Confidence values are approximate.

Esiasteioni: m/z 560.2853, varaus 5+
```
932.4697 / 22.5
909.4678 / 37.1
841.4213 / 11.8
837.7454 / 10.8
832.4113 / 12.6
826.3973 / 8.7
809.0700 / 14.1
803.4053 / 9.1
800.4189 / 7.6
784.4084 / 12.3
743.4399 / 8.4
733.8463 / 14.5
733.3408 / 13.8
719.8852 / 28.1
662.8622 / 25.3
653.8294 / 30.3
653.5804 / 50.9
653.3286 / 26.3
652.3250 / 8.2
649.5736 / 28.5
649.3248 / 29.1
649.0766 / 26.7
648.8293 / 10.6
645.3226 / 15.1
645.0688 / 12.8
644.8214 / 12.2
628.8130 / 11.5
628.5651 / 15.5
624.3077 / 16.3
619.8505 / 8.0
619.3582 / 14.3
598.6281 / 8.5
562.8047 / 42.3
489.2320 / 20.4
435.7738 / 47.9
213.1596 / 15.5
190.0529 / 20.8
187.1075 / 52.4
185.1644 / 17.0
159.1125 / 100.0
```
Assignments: y9 2+ (562.8047); y11 2+ (662.8622); y12 2+ (719.8852); y13 2+ (784.4084); y14 2+ (841.4213); y21 3+ (837.7454); b2 (187.1075); a2 (159.1125)
Plausible peptides:
- SVVSLKNEEENENSISQYKESVKR picked at isotope +1 [0.90]
Molecular formula: C117H194N34O45; Theoretical neutral mass: 2795.3937 Da; Intensity explained: 32%; Taxon: Homo sapiens; Measured neutral mass: 2796.390 Da (M+1 peak); Order not fixed by the main ion series: S1-V2, S4-E10, S14-I15, S16-R24

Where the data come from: In terms of species, the sample is from Homo sapiens. Proteins were subjected to digestion with trypsin. The experiment used HCD for fragmentation.